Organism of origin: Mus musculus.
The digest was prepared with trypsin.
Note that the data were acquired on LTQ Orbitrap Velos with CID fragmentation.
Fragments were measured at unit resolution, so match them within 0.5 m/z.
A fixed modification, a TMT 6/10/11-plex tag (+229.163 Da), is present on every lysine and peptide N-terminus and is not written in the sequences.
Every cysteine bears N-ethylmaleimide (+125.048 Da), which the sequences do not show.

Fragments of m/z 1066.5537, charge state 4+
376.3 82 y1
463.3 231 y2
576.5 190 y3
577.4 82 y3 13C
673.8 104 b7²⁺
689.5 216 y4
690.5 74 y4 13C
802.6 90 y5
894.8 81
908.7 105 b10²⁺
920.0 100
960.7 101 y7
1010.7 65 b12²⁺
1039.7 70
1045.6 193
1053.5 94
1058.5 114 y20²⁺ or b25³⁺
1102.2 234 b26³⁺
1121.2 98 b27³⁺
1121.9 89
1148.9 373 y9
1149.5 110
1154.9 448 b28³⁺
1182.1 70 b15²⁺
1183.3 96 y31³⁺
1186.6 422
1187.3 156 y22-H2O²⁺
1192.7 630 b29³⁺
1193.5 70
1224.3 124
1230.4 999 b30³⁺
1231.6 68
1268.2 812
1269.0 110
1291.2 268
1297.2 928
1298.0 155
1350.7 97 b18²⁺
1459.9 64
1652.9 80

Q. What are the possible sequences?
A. {"KEAESCDCLQGFQLTHSLGGGTGSGMGTLLISK": "99%"}

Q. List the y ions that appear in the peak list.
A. y1, y2, y3, y4, y5, y7, y9 and y31.